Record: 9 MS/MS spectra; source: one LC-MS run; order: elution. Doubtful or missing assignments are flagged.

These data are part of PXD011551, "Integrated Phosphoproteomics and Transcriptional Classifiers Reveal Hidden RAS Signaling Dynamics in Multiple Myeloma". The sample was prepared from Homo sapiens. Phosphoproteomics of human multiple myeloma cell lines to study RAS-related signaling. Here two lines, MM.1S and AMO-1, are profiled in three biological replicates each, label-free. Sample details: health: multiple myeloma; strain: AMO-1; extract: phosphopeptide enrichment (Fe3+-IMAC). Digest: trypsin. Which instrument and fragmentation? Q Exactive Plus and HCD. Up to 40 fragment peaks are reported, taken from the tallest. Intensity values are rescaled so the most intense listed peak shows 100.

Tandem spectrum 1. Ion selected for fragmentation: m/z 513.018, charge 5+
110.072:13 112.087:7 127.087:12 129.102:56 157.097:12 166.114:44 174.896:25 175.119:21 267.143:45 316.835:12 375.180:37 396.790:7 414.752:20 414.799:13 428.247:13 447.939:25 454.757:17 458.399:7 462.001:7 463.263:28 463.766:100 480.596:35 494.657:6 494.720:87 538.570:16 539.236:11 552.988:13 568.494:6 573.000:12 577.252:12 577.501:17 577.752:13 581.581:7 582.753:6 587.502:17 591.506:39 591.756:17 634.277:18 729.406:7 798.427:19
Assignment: VGPGNHGTEGS(ph)GGERHSDTDSDRR isolated at M+1, probability 0.25; else VGPGNHGT(ph)EGSGGERHSDTDSDRR isolated at M+1, probability 0.25; else VGPGNHGTEGSGGERHS(ph)DTDSDRR isolated at M+1, probability 0.10
Matched peaks (first sequence): 110.072 [Imm-H]; 112.087 [Imm-R-NH3]; 129.102 [a_2]; 157.097 [b_2]; 166.114 [y_2++]; 175.119 [y_1]; 267.143 [y_4++]; 375.180 [y_6++]

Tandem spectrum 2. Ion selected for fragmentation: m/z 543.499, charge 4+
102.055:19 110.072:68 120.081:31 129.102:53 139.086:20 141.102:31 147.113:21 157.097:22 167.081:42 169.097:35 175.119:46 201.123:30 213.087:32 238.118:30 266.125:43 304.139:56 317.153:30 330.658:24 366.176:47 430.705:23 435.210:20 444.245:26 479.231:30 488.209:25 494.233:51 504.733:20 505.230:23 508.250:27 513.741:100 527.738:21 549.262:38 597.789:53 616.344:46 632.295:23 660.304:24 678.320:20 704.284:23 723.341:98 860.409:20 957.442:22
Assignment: DLHQPSLSPAS(ph)PHSQGFER isolated at M+1, probability 0.99
Modifications: phosphorylation on S11
Molecular formula: C90H137N28O33P
Backbone bonds with an ion: 8 of 18
Order taken from the database: D1-H3, P5-S6, L7-S11, S14-Q15, G16-E18
Matched peaks: 102.055 [Imm-E]; 110.072 [Imm-H]; 120.081 [Imm-F]; 141.102 [PA-CO internal]; 169.097 [PA internal]; 175.119 [y_1]; 201.123 [a_2]; 266.125 [HQ internal]; 330.658 [b_6-H2O++]; 366.176 [b_3]; 430.705 [y_7++]; 479.231 [y_8++]; 494.233 [b_4]; 508.250 [y_4]; 513.741 [y_9-H3PO4++]; 549.262 [y_10-H3PO4++]; 597.789 [y_11-H3PO4++]; 660.304 [b_6-H2O]; 678.320 [b_6]; 723.341 [y_6]; 860.409 [y_7]; 957.442 [y_8]

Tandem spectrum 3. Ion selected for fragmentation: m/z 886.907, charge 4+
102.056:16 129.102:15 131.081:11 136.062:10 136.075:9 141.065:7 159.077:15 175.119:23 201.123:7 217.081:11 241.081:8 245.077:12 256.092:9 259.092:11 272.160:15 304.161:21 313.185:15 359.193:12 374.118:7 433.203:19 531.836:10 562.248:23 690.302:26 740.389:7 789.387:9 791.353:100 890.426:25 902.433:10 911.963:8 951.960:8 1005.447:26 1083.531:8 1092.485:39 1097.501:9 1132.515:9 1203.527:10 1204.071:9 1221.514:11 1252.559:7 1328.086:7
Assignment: SALSPSKS(ph)PAKLNQSGTSVGTDEESDVTQEEER isolated at M+1, probability 0.35; else SALSPSKS(ph)PAKLN(deam)QSGTSVGTDEESDVTQEEER, probability 0.10; else SALSPSKSPAKLNQSGTS(ph)VGTDEESDVTQEEER isolated at M+1, probability 0.10; else SALSPSKSPAKLNQS(ph)GTSVGTDEESDVTQEEER isolated at M+1, probability 0.10
Matched peaks (first sequence): 102.056 [Imm-E]; 131.081 [a_2]; 141.065 [b_2-H2O]; 159.077 [b_2]; 175.119 [y_1]; 201.123 [LS internal]; 217.081 [TD internal]; 241.081 [EE-H2O internal]; 245.077 [DE internal]; 259.092 [EE internal]; 272.160 [b_3]; 304.161 [y_2]; 313.185 [PSK internal]; 359.193 [b_4]; 374.118 [DEE internal]; 433.203 [y_3]; 562.248 [y_4]; 690.302 [y_5]; 740.389 [b_8-H3PO4]; 791.353 [y_6]; 890.426 [y_7]; 902.433 [b_18-H2O++]; 951.960 [b_19-H2O++]; 1005.447 [y_8]; 1092.485 [y_9]; 1203.527 [y_10-H2O]; 1221.514 [y_10]

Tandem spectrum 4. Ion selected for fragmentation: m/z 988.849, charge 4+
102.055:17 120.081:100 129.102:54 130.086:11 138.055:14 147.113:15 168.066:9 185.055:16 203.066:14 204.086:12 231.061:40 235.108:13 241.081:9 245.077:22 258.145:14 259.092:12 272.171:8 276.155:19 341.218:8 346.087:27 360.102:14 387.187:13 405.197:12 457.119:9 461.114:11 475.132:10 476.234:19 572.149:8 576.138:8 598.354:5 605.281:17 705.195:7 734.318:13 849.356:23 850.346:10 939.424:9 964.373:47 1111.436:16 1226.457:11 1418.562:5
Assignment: VKLAADEDDDDDDEEDDDEDDDDDDFDDEEAEEK isolated at M+2, probability 0.90
Modifications: none
Molecular formula: C153H216N36O87
Backbone bonds with an ion: 10 of 33
Order taken from the database: V1-D6, E7-D24
Matched peaks: 102.055 [Imm-E]; 120.081 [Imm-F]; 129.102 [y_1-H2O]; 130.086 [y_1-NH3]; 147.113 [y_1]; 203.066 [DD-CO internal]; 231.061 [DD internal]; 241.081 [EE-H2O internal]; 245.077 [DE internal]; 258.145 [y_2-H2O]; 259.092 [EE internal]; 276.155 [y_2]; 346.087 [DDD internal]; 360.102 [DED internal]; 387.187 [y_3-H2O]; 405.197 [y_3]; 461.114 [DDDD internal]; 475.132 [DEDD internal]; 476.234 [y_4]; 598.354 [b_6]; 605.281 [y_5]; 734.318 [y_6]; 964.373 [y_8]; 1111.436 [y_9]; 1226.457 [y_10]

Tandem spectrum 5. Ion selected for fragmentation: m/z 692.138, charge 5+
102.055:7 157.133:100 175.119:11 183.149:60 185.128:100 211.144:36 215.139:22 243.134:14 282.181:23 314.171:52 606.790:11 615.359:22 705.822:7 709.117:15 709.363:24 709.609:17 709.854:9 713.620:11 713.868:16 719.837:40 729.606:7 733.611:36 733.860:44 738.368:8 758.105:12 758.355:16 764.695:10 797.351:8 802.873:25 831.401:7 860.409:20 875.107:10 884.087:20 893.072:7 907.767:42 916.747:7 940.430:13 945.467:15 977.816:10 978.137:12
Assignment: ALELPLAASSIPRPRT(ph)PS(ph)PESHRSPAEGSER isolated at M+1, probability 0.40; else ALELPLAAS(ph)SIPRPRTPS(ph)PESHRSPAEGSER isolated at M+1, probability 0.25; else ALELPLAASS(ph)IPRPRTPS(ph)PESHRSPAEGSER isolated at M+1, probability 0.20
Matched peaks (first sequence): 102.055 [Imm-E]; 157.133 [a_2]; 175.119 [y_1]; 183.149 [LP-CO internal]; 185.128 [b_2]; 211.144 [LP internal]; 215.139 [LE-CO internal]; 243.134 [LE internal]; 282.181 [PLA internal]; 314.171 [b_3]; 606.790 [y_11++]; 719.837 [y_13++]; 797.351 [y_20+++]; 802.873 [y_15-H3PO4++]; 893.072 [y_23+++]; 916.747 [y_24+++]; 940.430 [y_25+++]

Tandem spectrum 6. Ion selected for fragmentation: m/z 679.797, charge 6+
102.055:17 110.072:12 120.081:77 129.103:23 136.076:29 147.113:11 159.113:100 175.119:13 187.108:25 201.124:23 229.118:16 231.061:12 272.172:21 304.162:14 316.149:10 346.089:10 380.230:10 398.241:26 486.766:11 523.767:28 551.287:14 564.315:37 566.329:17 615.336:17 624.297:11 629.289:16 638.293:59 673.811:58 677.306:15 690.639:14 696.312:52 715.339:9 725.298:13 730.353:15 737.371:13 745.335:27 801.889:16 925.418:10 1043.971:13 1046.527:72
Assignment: KPATPAEDDEDDDIDLFGS(ph)DNEEEDKEAAQLREER isolated at M+2, probability 0.90
Modifications: phosphorylation on S19
Molecular formula: C163H252N45O75P
Backbone bonds with an ion: 10 of 34
Order taken from the database: K1-T4, P5-A6, E7-D9, E10-E22, E24-D25, A28-E33
Matched peaks: 102.055 [Imm-E]; 120.081 [Imm-F]; 175.119 [y_1]; 304.162 [y_2]; 346.089 [DDD internal]; 380.230 [b_4-H2O]; 398.241 [b_4]; 486.766 [y_8++]; 551.287 [y_9++]; 566.329 [b_6]; 615.336 [y_10++]; 737.371 [y_12++]; 801.889 [y_13++]; 925.418 [b_9]; 1043.971 [y_18-H3PO4++]

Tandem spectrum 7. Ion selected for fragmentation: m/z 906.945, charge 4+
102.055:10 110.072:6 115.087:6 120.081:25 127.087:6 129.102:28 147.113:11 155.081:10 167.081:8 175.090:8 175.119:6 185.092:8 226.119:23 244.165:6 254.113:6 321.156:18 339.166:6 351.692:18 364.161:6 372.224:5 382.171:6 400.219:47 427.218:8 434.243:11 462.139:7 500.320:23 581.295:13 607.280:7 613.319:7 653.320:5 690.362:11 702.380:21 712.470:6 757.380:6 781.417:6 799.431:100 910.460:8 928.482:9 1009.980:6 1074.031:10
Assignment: AGSPS(ph)PQPSGELPRKDGADAVFPGPSLEPPAGSSGVK isolated at M+1, probability 0.30; else AGS(ph)PSPQPSGELPRKDGADAVFPGPSLEPPAGSSGVK isolated at M+1, probability 0.30
Matched peaks (first sequence): 102.055 [Imm-E]; 120.081 [Imm-F]; 127.087 [PG-CO internal]; 129.102 [y_1-H2O]; 147.113 [y_1]; 155.081 [PG internal]; 167.081 [SP-H2O internal]; 185.092 [SP internal]; 226.119 [PQ internal]; 339.166 [PGPS internal]; 351.692 [y_8++]; 372.224 [y_4-H2O]; 382.171 [b_5-H3PO4]; 400.219 [y_9++]; 427.218 [PSLE internal]; 462.139 [b_5-H2O]; 581.295 [PSGELP internal]; 607.280 [b_7-H3PO4]; 613.319 [y_13++]; 690.362 [y_15++]; 702.380 [y_8]; 781.417 [y_9-H2O]; 799.431 [y_9]; 910.460 [y_10-H2O]; 928.482 [y_10]; 1074.031 [b_22-H3PO4++]

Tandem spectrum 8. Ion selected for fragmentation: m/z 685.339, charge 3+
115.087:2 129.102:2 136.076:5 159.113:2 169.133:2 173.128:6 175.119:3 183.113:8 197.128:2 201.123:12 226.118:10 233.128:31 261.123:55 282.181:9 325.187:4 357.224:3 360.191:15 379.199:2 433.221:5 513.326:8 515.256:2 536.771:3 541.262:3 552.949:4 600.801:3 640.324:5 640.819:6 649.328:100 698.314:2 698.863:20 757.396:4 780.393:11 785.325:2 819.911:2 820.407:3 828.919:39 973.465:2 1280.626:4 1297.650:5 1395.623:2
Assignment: no peptide assigned

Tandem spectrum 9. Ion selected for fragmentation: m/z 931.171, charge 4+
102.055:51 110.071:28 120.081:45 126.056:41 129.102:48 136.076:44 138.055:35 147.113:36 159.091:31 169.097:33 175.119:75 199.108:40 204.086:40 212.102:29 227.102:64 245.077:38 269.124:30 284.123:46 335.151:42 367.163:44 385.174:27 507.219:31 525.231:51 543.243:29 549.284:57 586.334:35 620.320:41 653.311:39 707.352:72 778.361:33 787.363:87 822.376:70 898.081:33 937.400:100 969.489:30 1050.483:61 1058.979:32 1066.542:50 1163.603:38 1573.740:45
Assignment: no peptide assigned